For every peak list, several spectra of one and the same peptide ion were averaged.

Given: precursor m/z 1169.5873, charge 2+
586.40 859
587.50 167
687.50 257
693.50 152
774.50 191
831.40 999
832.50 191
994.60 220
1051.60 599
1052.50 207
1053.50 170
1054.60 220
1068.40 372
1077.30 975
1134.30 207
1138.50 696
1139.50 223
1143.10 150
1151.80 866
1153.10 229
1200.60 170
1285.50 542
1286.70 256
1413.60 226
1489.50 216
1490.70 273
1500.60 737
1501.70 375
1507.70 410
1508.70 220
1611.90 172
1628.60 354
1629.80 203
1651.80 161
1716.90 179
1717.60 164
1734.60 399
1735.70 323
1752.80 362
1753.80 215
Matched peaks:
- y6, 586.40
- y7 +T, 687.50
- y8 +S, 774.50
- y9 +G, 831.40
- y10 +Y, 994.60
- y11 +G, 1051.60
- y12 +S, 1138.50
- y13 +F, 1285.50
- y14 +Q, 1413.60
- y15 +S, 1500.60
- y16 +Q, 1628.60
- y21++, 1077.30
- y22++ +N, 1134.30
- b11, 1200.60
- b14 +SGY, 1507.70
- b16 +GS, 1651.80
- b17 +T, 1752.80
- b7-NH3, 693.50
- b14-H2O, 1489.50
- b14-NH3, 1490.70
- y6 iso1, 587.50
- y9 iso1, 832.50
- y11 iso1, 1052.50
- y12 iso1, 1139.50
- y13 iso1, 1286.70
- y15 iso1, 1501.70
- b14 iso1, 1508.70
- b17 iso1, 1753.80
Possible sequences: {"ANPVNTLQSQFSGYGSTPAVTAK": "99%"}
Modified residues: none
Matched intensity: 75%
Bonds covered: 13 of 22
Protein: Uncharacterized GTP-binding protein C428.15 (SPBC428.15, O94362)
Location: 168-190
Protein's organism: Schizosaccharomyces pombe
Stretches of unproven order: P3-L7, P18-K23

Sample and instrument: Species of origin: Schizosaccharomyces pombe. The experiment used CID for fragmentation. MS2 resolution: low (0.5 m/z tolerance).